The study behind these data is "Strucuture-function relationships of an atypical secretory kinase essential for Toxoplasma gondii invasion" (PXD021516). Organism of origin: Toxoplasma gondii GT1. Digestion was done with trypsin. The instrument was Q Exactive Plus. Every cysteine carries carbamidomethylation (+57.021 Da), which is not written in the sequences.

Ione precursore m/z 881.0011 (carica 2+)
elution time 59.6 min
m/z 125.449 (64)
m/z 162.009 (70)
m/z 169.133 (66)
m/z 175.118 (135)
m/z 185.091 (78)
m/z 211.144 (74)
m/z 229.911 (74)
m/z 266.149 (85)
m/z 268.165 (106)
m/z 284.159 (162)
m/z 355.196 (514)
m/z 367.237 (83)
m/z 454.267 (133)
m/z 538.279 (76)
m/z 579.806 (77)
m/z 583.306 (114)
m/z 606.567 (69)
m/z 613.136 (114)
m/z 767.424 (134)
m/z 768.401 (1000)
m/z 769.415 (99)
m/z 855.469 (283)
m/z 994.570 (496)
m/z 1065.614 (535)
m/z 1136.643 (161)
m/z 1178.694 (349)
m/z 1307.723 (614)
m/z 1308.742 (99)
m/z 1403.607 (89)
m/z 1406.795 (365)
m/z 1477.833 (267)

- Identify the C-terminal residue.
  Arginine (R).

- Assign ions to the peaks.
    175.118 y1
  185.091 b2
  211.144 int LP
  266.149 b3-18
  268.165 int PVA
  284.159 b3
  355.196 b4
  454.267 b5
  583.306 b6
  767.424 b8
  768.401 y6
  994.570 y8
  1065.614 y9
  1178.694 y10
  1307.723 y11
  1406.795 y12
  1477.833 y13

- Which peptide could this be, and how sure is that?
  SPVAVELALLPYAYVR - confident

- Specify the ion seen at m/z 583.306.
  mz=583.306; ion=b6; description=the first 6 residues (SPVAVE), charge 1+

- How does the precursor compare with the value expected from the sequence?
  The calculated value is m/z 881.0009, and the resulting error is +0.2 ppm.